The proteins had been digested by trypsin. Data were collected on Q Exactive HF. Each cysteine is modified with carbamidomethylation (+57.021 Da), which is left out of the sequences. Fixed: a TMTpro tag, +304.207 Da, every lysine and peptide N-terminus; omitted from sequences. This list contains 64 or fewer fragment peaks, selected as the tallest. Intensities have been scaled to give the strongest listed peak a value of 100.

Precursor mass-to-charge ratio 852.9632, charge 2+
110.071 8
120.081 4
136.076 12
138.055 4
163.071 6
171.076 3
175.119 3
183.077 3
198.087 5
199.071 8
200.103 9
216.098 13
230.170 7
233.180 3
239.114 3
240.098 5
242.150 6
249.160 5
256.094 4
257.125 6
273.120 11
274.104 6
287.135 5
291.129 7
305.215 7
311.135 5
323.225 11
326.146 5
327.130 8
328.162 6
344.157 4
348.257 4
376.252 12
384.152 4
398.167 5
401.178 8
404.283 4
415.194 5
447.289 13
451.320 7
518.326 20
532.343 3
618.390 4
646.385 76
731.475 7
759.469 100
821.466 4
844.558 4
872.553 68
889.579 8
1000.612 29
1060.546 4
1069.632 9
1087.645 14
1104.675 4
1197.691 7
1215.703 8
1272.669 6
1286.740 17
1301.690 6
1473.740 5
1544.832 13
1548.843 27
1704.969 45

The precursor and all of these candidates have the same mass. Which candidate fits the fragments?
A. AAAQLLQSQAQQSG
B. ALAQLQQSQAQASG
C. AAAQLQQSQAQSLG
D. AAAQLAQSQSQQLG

Result: A, AAAQLLQSQAQQSG.

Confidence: 0.99
Marked peaks: 759.469 [b5], 646.385 [b4], 872.553 [b6], 1000.612 [b7], 518.326 [b3], 1286.740 [b10], 1087.645 [b8], 447.289 [b2], 216.098 [internal-QS], 376.252 [b1], 273.120 [y3-H2O], 1069.632 [b8-H2O], 200.103 [internal-AQ], 401.178 [y4-H2O], 1215.703 [b9], 1197.691 [b9-H2O], 305.215 [whole tag], 291.129 [y3], 731.475 [a5], 163.071 [y2], 328.162 [internal-QAQ], 242.150 [internal-QL], 257.125 [internal-QQ], 274.104 [y3-NH3], 415.194 [internal-QSQA], 287.135 [internal-SQA], 326.146 [internal-QSQ-H2O], 198.087 [internal-QS-H2O], 344.157 [internal-QSQ], 844.558 [a6], 618.390 [a4], 348.257 [a1]